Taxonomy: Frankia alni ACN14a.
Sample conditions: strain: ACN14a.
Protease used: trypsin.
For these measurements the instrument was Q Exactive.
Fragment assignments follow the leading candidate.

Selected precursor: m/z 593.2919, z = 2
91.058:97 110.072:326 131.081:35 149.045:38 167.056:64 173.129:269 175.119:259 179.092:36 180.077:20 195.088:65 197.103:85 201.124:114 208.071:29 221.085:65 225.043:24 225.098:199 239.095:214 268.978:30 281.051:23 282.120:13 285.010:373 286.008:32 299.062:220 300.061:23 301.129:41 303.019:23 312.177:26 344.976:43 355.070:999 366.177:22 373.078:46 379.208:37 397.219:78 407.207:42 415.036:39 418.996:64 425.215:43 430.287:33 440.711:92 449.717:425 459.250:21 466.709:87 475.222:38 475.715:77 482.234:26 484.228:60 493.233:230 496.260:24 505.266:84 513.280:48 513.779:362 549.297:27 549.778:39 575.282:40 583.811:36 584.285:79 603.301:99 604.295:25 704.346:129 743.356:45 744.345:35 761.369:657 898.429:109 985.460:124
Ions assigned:
  175.119 y1 +R
  312.177 y2 +H
  459.250 y3 +F
  603.301 y5 +GS
  704.346 y6 +T
  761.369 y7 +G
  898.429 y8 +H
  449.717 y8^2
  985.460 y9 +S
  493.233 y9^2
  549.778 y10^2 +L
  201.124 b2 +SL
  425.215 b4 +SH
  482.234 b5 +G
  743.356 y7-H2O
  744.345 y7-NH3
  440.711 y8-H2O^2
  484.228 y9-H2O^2
  407.207 b4-H2O
  173.129 a2
  397.219 a4
  584.285 precursor-H2O^2
  195.088 int HG
  197.103 int SH-CO
  225.098 int SH
  282.120 int SHG
  110.072 imm. H
Plausible peptides:
* SLSHGTGSFHR - confident
Modified residues: none
Elemental formula: C50H76N18O16
Calculated mass: 1184.5687 Da
Precursor error: +0.5 ppm
Explained intensity: 51%
Bonds covered: 9 of 10
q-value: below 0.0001
From protein: Elongation factor G (FRAAL2131, Q0RNV6)
Taxon: Frankia alni
Measured neutral mass: 1184.569 Da